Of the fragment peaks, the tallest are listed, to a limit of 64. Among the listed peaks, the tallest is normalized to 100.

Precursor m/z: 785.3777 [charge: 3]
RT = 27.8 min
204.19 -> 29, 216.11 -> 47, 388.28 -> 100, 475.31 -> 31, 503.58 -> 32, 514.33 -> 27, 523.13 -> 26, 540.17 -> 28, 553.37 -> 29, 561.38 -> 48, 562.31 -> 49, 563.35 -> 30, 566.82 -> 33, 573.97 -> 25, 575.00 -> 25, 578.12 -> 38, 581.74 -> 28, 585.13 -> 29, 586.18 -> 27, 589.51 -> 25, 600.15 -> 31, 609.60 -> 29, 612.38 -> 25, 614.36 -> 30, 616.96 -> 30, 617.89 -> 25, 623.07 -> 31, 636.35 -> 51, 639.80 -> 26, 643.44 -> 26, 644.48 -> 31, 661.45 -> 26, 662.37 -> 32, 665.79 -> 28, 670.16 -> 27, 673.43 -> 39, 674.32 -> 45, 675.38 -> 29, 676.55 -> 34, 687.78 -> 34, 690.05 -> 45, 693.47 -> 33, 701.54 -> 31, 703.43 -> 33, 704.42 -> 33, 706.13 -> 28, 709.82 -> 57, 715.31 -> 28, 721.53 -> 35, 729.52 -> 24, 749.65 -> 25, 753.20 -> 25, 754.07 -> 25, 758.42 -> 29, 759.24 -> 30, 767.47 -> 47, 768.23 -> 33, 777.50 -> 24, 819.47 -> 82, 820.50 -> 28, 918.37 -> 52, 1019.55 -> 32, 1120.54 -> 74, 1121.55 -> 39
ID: SKEDSKTETDITTVEQSSPSGK, firm
Modifications: none; Matched intensity: 25%; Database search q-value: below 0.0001; Protein: Biorientation of chromosomes in cell division protein 1-like 1 (Bod1l, E9Q6J5); Residues: 2824-2845; Protein's organism: Mus musculus
Ions assigned: {"204.19": "y2", "216.11": "b2", "388.28": "y4", "475.31": "y5", "562.31": "y6", "758.42": "b7-H2O", "819.47": "y8", "820.50": "y8 M+1", "918.37": "y9", "1019.55": "y10", "1120.54": "y11"}

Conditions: Organism of origin: Mus musculus. Cleavage enzyme: trypsin. Expect fragment mass errors of up to 0.5 m/z.